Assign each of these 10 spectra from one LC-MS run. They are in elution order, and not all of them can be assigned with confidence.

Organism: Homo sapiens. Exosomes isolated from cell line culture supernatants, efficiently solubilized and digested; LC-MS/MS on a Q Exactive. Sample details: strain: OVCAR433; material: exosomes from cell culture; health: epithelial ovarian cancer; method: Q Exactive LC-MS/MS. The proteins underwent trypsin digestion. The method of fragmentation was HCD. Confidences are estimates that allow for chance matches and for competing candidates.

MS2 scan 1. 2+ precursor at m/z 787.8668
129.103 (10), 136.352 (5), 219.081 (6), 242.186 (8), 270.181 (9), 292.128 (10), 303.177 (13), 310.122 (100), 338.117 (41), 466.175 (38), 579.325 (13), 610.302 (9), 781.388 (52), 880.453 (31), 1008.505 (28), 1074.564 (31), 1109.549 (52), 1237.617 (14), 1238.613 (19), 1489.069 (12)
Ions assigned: y5 at 579.33, y7 at 781.39, y8 at 880.45, y9 at 1008.51, y10 at 1109.55, y11 at 1237.62, b2 at 338.12, b3 at 466.18, y11-H2O^2 at 610.30, a2 at 310.12, internal YQ at 292.13, y11+i at 1238.61
ID: [Carbamyl]-MYQTQVSDAGLYR
Estimated probability: 0.99

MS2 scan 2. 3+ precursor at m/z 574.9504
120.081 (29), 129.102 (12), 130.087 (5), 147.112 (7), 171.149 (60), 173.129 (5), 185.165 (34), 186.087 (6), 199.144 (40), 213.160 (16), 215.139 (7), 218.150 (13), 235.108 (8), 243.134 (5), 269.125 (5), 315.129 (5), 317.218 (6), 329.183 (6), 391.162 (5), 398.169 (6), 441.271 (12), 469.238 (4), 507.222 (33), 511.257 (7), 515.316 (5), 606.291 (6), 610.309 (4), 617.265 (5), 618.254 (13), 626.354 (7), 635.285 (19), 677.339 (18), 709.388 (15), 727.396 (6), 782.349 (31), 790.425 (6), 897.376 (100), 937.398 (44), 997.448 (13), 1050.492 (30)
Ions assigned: y1 at 147.11, y2 at 218.15, y4 at 507.22, y5 at 635.29, y6 at 782.35, y7 at 897.38, b2 at 199.14, b4 at 441.27, b6 at 626.35, b7 at 727.40, y1-H2O at 129.10, y1-NH3 at 130.09, y3-H2O at 329.18, y5-H2O at 617.27, y5-NH3 at 618.25, b7-H2O at 709.39, a2 at 171.15, internal VI-CO at 185.17, internal GQ at 186.09, internal VI at 213.16, internal IE-CO at 215.14, internal IE at 243.13, internal EGQ at 315.13, internal DFQ at 391.16, imm(F) at 120.08
ID: VVIEGQTVDFQC[Carbamidomethyl]EAK
Estimated probability: 0.99

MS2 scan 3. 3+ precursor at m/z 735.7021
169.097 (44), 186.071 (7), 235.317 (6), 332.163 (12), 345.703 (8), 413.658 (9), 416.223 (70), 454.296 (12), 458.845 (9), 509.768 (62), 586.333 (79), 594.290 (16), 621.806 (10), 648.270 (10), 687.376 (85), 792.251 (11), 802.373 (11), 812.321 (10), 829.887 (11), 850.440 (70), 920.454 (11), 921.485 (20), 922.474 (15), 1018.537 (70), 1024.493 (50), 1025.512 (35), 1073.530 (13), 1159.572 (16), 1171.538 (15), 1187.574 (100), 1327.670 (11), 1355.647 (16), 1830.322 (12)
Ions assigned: y4 at 416.22, y6 at 586.33, y7 at 687.38, y8 at 850.44, y9 at 921.49, y10 at 1018.54, y10^2 at 509.77, b9 at 1024.49, b10 at 1187.57, b10^2 at 594.29, b12 at 1355.65, b15-H2O^2 at 829.89, a10 at 1159.57, a12 at 1327.67, internal PA at 169.10, internal YPA at 332.16
ID: NPELERN[Deamidated]GLYPAYTGLPGSR
Estimated probability: 0.75
Other contenders: N[Deamidated]PELERNGLYPAYTGLPGSR (0.15)

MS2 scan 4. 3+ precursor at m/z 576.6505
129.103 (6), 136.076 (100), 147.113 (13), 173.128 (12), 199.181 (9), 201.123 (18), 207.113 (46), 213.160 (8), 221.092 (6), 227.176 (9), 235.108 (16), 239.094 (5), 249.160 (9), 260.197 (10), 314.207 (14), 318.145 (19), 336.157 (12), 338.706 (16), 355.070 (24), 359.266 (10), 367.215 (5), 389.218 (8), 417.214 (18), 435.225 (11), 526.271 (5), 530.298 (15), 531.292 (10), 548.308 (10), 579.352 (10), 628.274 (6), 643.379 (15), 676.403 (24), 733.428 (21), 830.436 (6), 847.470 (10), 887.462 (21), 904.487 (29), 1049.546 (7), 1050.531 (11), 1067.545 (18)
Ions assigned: y1 at 147.11, y2 at 260.20, y3 at 359.27, y5 at 579.35, y6 at 676.40, y6^2 at 338.71, y7 at 733.43, y7^2 at 367.22, y8 at 847.47, y9 at 904.49, y10 at 1067.55, b2 at 235.11, b3 at 336.16, b4 at 435.23, b5 at 548.31, y1-H2O at 129.10, y8-NH3 at 830.44, y9-NH3 at 887.46, y10-NH3 at 1050.53, b3-H2O at 318.15, b4-H2O at 417.21, b5-H2O at 530.30, b6-H2O at 643.38, a2 at 207.11, internal TV-CO at 173.13, internal LL-CO at 199.18, internal TV at 201.12, internal VL at 213.16, internal YG at 221.09, internal LL at 227.18, internal TVL at 314.21, imm(Y) at 136.08
ID: AYTVLLYGNGPGYVLK
Estimated probability: 0.99

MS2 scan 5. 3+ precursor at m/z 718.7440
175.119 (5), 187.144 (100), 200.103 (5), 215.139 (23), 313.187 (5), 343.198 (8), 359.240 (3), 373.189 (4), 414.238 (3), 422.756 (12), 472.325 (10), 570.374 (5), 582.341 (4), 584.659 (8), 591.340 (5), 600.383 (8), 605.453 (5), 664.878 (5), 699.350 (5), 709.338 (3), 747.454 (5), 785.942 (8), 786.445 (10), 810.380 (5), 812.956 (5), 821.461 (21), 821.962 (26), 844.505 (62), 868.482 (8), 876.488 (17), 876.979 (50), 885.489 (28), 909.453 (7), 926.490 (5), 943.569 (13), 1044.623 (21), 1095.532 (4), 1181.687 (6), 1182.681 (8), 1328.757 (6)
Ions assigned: y1 at 175.12, y3 at 359.24, y4 at 472.33, y5 at 600.38, y6 at 747.45, y7 at 844.51, y7^2 at 422.76, y8 at 943.57, y9 at 1044.62, y10 at 1181.69, y10^2 at 591.34, y11 at 1328.76, y11^2 at 664.88, y13^2 at 785.94, y14^2 at 821.46, y15^2 at 885.49, y10-H2O^2 at 582.34, y15-H2O^2 at 876.49, y15-NH3^2 at 876.98, internal TL-CO at 187.14, internal QA at 200.10, internal TL at 215.14, internal LQA at 313.19, internal TLQ at 343.20, internal PFQ at 373.19, internal TLQA at 414.24, y13^2+i at 786.45, y14^2+i at 821.96, y10+i at 1182.68
ID: [Acetyl]-KTLQALEFHTVPFQLLAR
Estimated probability: 0.98

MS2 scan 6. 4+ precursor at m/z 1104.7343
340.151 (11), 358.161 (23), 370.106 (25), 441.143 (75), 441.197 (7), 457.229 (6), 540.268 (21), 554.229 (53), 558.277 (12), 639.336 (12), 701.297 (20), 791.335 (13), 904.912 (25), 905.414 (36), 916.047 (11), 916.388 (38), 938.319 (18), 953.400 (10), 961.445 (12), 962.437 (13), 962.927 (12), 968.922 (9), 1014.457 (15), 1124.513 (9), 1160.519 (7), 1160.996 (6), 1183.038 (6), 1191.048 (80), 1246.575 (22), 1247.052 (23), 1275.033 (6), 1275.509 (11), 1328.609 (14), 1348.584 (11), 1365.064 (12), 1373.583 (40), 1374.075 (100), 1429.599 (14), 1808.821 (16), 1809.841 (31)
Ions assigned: y6 at 791.34, y8 at 961.45, y9 at 1124.51, y11 at 1348.58, y15 at 1808.82, y15^2 at 904.91, y16^2 at 962.44, y23^2 at 1373.58, y23^3 at 916.05, b3 at 358.16, b4 at 457.23, b5 at 558.28, y23-NH3^2 at 1365.06, b3-H2O at 340.15, b5-H2O at 540.27, b6-H2O at 639.34, y15^2+i at 905.41, y23^2+i at 1374.08
ID: EEVVTVGN[Deamidated]SVNEGLNQPTDDSC[Carbamidomethyl]FDPYTVSHYAVGDEWER
Estimated probability: 0.25
Other contenders: EEVVTVGNSVN[Deamidated]EGLNQPTDDSC[Carbamidomethyl]FDPYTVSHYAVGDEWER (0.25); EEVVTVGNSVNEGLN[Deamidated]QPTDDSC[Carbamidomethyl]FDPYTVSHYAVGDEWER (0.20); EEVVTVGNSVNEGLNQ[Deamidated]PTDDSC[Carbamidomethyl]FDPYTVSHYAVGDEWER (0.15)

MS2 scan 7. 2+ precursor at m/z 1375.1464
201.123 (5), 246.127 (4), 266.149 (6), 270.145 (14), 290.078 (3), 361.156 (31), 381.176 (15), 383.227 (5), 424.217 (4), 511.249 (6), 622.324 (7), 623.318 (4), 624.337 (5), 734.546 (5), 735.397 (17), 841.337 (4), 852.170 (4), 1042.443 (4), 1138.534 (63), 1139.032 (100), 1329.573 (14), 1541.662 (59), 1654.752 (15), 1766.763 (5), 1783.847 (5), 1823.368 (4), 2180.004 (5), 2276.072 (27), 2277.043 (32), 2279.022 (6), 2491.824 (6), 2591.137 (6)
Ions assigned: y4 at 424.22, y5 at 511.25, y6 at 624.34, y9 at 1042.44, y11 at 1329.57, y13 at 1541.66, y14 at 1654.75, y20 at 2276.07, y20^2 at 1138.53, b2 at 201.12, b3 at 361.16, internal PPA at 266.15, internal PPAD at 381.18, internal PPADLQ at 622.32, y20^2+i at 1139.03
ID: TVC[Carbamidomethyl]LPPADLQLPDWTEC[Carbamidomethyl]ELSGYGK
Estimated probability: 0.90

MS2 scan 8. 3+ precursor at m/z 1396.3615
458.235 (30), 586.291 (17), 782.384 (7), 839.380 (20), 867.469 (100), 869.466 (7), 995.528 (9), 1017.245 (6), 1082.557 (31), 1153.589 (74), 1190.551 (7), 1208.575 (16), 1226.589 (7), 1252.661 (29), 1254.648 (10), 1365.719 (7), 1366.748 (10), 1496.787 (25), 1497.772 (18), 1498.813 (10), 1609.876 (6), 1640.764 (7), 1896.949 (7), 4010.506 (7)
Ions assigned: y4 at 458.24, y5 at 586.29, y8 at 867.47, y9 at 995.53, y10 at 1082.56, y11 at 1153.59, y12 at 1252.66, y14 at 1496.79, y15 at 1609.88, b8-H2O at 839.38
ID: YTLSYTAGPQGSPLSDPDVQITGNNIMLVASQPALQGPER as its M+1 isotope
Estimated probability: 0.40
Other contenders: YTLSYTAGPQGSPLSDPDVQITGNN[Deamidated]IMLVASQPALQGPER (0.15); YTLSYTAGPQGSPLSDPDVQITGN[Deamidated]NIMLVASQPALQGPER (0.15); YTLSYTAGPQGSPLSDPDVQ[Deamidated]ITGNNIMLVASQPALQGPER (0.15)

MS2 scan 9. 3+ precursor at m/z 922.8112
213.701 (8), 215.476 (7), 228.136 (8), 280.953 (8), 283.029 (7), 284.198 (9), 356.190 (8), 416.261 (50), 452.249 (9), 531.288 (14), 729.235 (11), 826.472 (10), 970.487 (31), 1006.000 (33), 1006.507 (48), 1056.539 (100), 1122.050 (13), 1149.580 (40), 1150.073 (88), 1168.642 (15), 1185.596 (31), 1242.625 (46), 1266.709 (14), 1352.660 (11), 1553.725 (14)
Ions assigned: y3 at 416.26, y4 at 531.29, y9 at 1168.64, y15^2 at 970.49, y16^2 at 1006.00, y17^2 at 1056.54, y18^2 at 1149.58, b3 at 284.20, b5-NH3 at 452.25, internal IN at 228.14, y16^2+i at 1006.51, y18^2+i at 1150.07
ID: GLINAWTAAENDRWPWIQIN[Deamidated]LQR
Estimated probability: 0.85

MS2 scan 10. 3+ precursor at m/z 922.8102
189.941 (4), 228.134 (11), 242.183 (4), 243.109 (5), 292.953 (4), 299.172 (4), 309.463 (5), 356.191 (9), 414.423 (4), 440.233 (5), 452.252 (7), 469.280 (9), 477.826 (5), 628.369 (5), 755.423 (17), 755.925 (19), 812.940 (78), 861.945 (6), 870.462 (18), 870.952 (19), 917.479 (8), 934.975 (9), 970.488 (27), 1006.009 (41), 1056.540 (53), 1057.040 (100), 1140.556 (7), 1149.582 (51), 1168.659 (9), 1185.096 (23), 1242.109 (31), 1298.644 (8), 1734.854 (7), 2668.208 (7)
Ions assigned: y11^2 at 755.42, y12^2 at 812.94, y13^2 at 870.46, y14^2 at 934.98, y15^2 at 970.49, y16^2 at 1006.01, y17^2 at 1056.54, y18^2 at 1149.58, y19^2 at 1185.10, y20^2 at 1242.11, y21^2 at 1298.64, b5 at 469.28, y13-NH3^2 at 861.95, y18-H2O^2 at 1140.56, b5-NH3 at 452.25, internal IN at 228.13, internal INA at 299.17, internal QIN at 356.19, y11^2+i at 755.93, y17^2+i at 1057.04
ID: GLINAWTAAEN[Deamidated]DRWPWIQINLQR
Estimated probability: 0.65
Other contenders: GLINAWTAAENDRWPWIQ[Deamidated]INLQR (0.15); GLINAWTAAENDRWPWIQIN[Deamidated]LQR (0.10); GLINAWTAAENDRWPWIQINLQ[Deamidated]R (0.10)